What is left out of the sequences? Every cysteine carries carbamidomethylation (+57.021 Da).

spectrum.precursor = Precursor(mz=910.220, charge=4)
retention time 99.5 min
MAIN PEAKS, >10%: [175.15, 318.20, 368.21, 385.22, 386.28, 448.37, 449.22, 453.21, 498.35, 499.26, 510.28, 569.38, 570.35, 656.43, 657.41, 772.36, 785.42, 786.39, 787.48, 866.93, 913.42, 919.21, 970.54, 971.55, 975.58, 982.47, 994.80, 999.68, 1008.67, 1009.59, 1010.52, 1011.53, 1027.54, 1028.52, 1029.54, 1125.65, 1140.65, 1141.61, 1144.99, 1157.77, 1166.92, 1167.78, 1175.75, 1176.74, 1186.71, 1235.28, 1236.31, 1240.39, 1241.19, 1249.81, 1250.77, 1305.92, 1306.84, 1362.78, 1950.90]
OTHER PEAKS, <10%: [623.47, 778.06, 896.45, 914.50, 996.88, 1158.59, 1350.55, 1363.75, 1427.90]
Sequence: LGFYGLDESDLDKVFHLPTTTFIGGQESALPLR via the M+1 peak
Probability correct: 0.85
Close rivals: nothing close
Chemical formula: C167H254N40O51
Intensity explained: 64%
Bond coverage: 15 of 32
Source protein: 2-oxoglutarate dehydrogenase complex component E1 (OGDH, Q02218)
Protein's organism: Homo sapiens
Measured neutral mass: 3636.851 Da (M+1 peak)
Labelled peaks: 1027.54 = y10+; 385.22 = y3+; 656.43 = y6+; 785.42 = y7+; 1028.52 = y10+ M+1; 498.35 = y4+; 657.41 = y6+ M+1; 569.38 = y5+; 786.39 = y7+ M+1; 970.54 = y9+; 1175.75 = b21++; 318.20 = b3+; 386.28 = y3+ M+1; 1140.65 = y11+; 1305.92 = b23++; 971.55 = y9+ M+1; 453.21 = a4+; 919.21 = b16++; 499.26 = y4+ M+1; 913.42 = y8+; 1010.52 = y10-NH3+; 994.80 = b27+++; 368.21 = y3-NH3+; 975.58 = b17++; 448.37 = b8++ or y8-H2O++; 175.15 = y1+; 510.28 = a5+; 1141.61 = y11+ M+1; 982.47 = b9+; 1011.53 = y10-NH3+ M+1; 1362.78 = b25++ or y25-H2O++; 896.45 = y8-NH3+; 914.50 = y8+ M+1

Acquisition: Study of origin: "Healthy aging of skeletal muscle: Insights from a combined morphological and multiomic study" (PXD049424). This sample is of Homo sapiens origin. Recorded for this sample: material: skeletal muscle biopsy; clinical group: healthy (no neuromuscular disorder); extract: whole tissue protein lysate, tryptic digest. Proteolysis was carried out with trypsin. Fragmentation by HCD; spectra measured on Orbitrap Fusion Lumos. Fragment masses are of low resolution, good to about 0.5 m/z.